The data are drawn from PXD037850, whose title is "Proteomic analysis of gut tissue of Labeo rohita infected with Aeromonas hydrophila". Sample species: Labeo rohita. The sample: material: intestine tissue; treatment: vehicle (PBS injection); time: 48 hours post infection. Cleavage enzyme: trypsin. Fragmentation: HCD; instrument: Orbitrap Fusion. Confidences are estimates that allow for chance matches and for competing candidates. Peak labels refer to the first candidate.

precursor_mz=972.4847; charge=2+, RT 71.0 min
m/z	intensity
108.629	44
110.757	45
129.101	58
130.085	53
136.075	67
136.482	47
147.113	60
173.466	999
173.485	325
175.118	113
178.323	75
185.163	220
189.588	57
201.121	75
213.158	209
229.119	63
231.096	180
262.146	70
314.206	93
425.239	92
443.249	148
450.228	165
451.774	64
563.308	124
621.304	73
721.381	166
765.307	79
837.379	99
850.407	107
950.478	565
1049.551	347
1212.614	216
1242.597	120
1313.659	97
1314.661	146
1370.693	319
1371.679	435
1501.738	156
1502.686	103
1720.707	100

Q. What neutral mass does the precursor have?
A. Computed: 1942.955 Da. Method: (m/z − 1.00728) × 2.

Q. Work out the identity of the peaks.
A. 175.118 (y1+ +R); 262.146 (y2+ +S); 450.228 (y4+ +ST); 563.308 (y5+ +L); 721.381 (y7+ +SA); 950.478 (y9+ +TQ); 1049.551 (y10+ +V); 1212.614 (y11+ +Y); 1313.659 (y12+ +T); 1370.693 (y13+ +G); 1501.738 (y14+ +M); 213.158 (b2+ +LV); 314.206 (b3+ +T); 443.249 (b4+ +E); 425.239 (b4-H2O+); 185.163 (a2+); 201.121 (int(VT)); 231.096 (int(TE)); 136.075 (immonium Y); 1314.661 (y12+ isotope)

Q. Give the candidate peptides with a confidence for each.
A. LVTEMGTYVTQSALSTSR 90%